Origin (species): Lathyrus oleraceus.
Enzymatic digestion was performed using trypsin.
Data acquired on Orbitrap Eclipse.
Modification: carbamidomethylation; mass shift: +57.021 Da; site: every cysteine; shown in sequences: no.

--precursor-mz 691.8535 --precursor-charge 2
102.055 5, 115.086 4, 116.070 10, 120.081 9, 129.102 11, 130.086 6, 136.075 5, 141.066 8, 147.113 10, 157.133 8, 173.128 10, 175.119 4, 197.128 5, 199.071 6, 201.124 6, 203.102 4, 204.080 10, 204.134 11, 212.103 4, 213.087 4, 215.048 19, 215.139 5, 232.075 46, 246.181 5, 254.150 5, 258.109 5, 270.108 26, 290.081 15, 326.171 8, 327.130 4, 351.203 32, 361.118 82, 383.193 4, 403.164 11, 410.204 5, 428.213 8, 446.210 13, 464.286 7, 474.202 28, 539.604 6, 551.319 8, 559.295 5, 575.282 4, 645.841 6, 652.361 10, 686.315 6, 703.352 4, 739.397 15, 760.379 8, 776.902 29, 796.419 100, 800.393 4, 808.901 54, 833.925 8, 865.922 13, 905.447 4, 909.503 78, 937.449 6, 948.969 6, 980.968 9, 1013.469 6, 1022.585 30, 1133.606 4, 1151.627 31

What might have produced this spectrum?
ACEIIGSTSIFGK
Certainty: 99%
Lower-ranked matches: none

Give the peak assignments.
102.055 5 [immonium E], 115.086 4 [unknown], 116.070 10 [unknown], 120.081 9 [immonium F], 129.102 11 [y1-H2O], 130.086 6 [y1-NH3], 136.075 5 [unknown], 141.066 8 [unknown], 147.113 10 [y1], 157.133 8 [unknown], 173.128 10 [int. SI-CO], 175.119 4 [unknown], 197.128 5 [unknown], 199.071 6 [unknown], 201.124 6 [int. SI], 203.102 4 [unknown], 204.080 10 [a2], 204.134 11 [y2], 212.103 4 [unknown], 213.087 4 [unknown], 215.048 19 [unknown], 215.139 5 [unknown], 232.075 46 [b2], 246.181 5 [unknown], 254.150 5 [unknown], 258.109 5 [unknown], 270.108 26 [unknown], 290.081 15 [int. CE], 326.171 8 [unknown], 327.130 4 [unknown], 351.203 32 [y3], 361.118 82 [b3], 383.193 4 [unknown], 403.164 11 [int. CEI], 410.204 5 [unknown], 428.213 8 [unknown], 446.210 13 [unknown], 464.286 7 [y4], 474.202 28 [b4], 539.604 6 [unknown], 551.319 8 [y5], 559.295 5 [unknown], 575.282 4 [unknown], 645.841 6 [unknown], 652.361 10 [y6], 686.315 6 [unknown], 703.352 4 [unknown], 739.397 15 [y7], 760.379 8 [unknown], 776.902 29 [unknown], 796.419 100 [y8], 800.393 4 [unknown], 808.901 54 [unknown], 833.925 8 [unknown], 865.922 13 [unknown], 905.447 4 [unknown], 909.503 78 [y9], 937.449 6 [unknown], 948.969 6 [unknown], 980.968 9 [unknown], 1013.469 6 [unknown], 1022.585 30 [y10], 1133.606 4 [unknown], 1151.627 31 [y11]

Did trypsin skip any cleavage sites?
Missed cleavages: none.

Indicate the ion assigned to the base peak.
The signal at m/z 796.419 is annotated y8: the last 8 residues (GSTSIFGK), charge 1+.